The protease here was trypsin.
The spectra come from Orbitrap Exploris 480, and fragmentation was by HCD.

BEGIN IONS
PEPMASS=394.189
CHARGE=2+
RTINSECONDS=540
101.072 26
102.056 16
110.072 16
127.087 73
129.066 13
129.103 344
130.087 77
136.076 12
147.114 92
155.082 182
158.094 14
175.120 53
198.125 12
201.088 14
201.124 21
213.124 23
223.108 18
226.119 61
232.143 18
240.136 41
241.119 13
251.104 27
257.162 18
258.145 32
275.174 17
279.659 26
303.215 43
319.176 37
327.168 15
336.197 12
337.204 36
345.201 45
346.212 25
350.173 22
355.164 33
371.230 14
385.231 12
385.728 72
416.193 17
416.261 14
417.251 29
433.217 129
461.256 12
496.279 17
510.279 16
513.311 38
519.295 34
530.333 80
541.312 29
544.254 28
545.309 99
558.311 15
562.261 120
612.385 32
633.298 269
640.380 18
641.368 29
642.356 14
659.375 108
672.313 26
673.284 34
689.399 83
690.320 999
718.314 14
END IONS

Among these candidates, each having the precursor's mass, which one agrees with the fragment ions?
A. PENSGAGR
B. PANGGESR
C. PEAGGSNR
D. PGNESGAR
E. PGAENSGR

Option E. Per candidate, the matched b and y ions number 3 for A, 2 for B, 4 for C, 4 for D and 10 for E.

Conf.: secure
Labelled peaks: y7+ = 690.320, y6+ = 633.298, b2+ = 155.082, y4+ = 433.217, y5+ = 562.261, a2+ = 127.087, b3+ = 226.119, y1+ = 175.120, y3+ = 319.176, b4+ = 355.164, y5-H2O+ = 544.254, y7-H2O+ = 672.313, internal GA-CO = 101.072, y2+ = 232.143, y4-NH3+ = 416.193, Imm-E = 102.056, a4+ = 327.168, internal AE = 201.088, y1-NH3+ = 158.094, internal GA = 129.066, a3+ = 198.125